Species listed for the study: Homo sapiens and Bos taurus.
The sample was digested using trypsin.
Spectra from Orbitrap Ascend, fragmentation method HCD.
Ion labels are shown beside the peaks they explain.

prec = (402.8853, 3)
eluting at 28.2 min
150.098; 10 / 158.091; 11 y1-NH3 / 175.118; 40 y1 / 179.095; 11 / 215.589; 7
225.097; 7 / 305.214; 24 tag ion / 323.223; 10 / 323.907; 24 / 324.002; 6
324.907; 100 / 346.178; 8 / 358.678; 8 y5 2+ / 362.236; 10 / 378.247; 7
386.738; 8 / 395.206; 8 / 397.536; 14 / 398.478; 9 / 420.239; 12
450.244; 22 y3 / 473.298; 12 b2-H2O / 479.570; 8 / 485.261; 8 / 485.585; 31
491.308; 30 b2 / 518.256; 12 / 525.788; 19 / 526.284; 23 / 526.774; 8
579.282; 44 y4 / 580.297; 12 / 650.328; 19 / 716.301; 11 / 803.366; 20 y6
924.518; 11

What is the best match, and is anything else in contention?
(tmtpro)-VSHEQFR (confidence 0.99)

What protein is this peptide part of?
Serine/threonine-protein kinase PAK 4 (PAK4, O96013, Homo sapiens), residues 299 to 305; number of other genes with the same peptide: 3.

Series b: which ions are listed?
b2.

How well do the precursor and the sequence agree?
Theoretical m/z 402.8899; mass error -11.3 ppm.